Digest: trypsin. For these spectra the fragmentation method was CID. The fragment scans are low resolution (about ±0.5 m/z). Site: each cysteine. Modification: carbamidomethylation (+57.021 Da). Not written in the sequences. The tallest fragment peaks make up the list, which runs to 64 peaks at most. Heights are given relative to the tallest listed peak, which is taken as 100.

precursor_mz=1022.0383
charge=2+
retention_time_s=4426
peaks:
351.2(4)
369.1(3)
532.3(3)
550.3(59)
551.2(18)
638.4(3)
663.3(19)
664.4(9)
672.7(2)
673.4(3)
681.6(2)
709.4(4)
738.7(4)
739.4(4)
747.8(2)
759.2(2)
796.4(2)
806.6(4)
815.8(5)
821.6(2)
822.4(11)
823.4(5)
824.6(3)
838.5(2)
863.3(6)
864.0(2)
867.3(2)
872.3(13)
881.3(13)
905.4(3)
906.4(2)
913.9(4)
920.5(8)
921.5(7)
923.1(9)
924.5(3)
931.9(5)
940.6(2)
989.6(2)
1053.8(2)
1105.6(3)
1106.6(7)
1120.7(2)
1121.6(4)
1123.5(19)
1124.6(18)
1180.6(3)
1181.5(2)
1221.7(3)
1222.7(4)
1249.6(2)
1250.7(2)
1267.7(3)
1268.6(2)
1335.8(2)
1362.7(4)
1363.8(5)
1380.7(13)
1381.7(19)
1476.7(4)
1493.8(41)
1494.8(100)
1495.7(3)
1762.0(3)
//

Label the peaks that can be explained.
550.3  y5
663.3  y6 +L
920.5  y9 +GSL
1221.7  y12 +TTV
709.4  b7
822.4  b8 +L
1123.5  b11 +TTV
1180.6  b12 +G
1267.7  b13 +S
1380.7  b14 +L
1493.8  b15 +L
881.3  b18++ +PGI
532.3  y5-H2O
905.4  b9-H2O
1105.6  b11-H2O
1106.6  b11-NH3
1249.6  b13-H2O
1362.7  b14-H2O
1363.8  b14-NH3
1476.7  b15-NH3
551.2  y5 13C
664.4  y6 13C
823.4  b8 13C
1181.5  b12 13C
1268.6  b13 13C

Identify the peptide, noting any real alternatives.
1. HNTDAGLLTTVGSLLPGITY 99%

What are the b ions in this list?
b7, b8, b11, b12, b13, b14, b15 and b18.

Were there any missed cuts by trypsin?
The peptide contains none.

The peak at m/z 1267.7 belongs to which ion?
m/z 1267.7 = b13; the first 13 residues (HNTDAGLLTTVGS), charge 1+.